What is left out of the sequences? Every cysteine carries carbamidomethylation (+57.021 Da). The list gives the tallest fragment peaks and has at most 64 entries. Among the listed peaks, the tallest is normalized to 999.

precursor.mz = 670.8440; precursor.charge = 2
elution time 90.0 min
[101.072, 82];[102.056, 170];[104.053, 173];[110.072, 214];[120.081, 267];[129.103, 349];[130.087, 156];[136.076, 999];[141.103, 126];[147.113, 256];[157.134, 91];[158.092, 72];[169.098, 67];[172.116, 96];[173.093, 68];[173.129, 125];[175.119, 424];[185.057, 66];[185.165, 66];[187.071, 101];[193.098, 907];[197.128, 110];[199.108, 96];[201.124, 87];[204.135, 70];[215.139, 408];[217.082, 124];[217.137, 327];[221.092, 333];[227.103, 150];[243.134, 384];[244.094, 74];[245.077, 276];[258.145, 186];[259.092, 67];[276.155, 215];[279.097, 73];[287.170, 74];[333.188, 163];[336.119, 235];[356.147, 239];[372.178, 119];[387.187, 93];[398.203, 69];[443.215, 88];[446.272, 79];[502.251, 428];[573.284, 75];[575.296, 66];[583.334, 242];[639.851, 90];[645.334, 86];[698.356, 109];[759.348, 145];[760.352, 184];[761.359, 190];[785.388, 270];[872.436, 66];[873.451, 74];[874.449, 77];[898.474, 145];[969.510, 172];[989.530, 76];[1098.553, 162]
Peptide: LEEALSDHLGTR, 99%
Modifications: none
Calculated mass: 1339.6732 Da
Explained intensity: 28%
Backbone bonds with an ion: 9 of 11
Species: Bordetella bronchiseptica
Order not shown by the fragments: L1-E2, G10-T11
Peak assignments: immonium E (102.056); immonium H (110.072); y_1-NH3 (158.092); y_1 (175.119); a_2 (215.139); b_2 (243.134); y_3 (333.188); b_3 (372.178); internal-ALSD (387.187); b_4 (443.215); y_4 (446.272); y_5 (583.334); y_6 (698.356); y_7 (785.388); y_8 (898.474); y_9 (969.510); y_10 (1098.553)

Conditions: The sample is from Bordetella bronchiseptica. The sample: material: cells; medium: Stainer-Scholte medium. Digest: trypsin. Acquired on Q Exactive.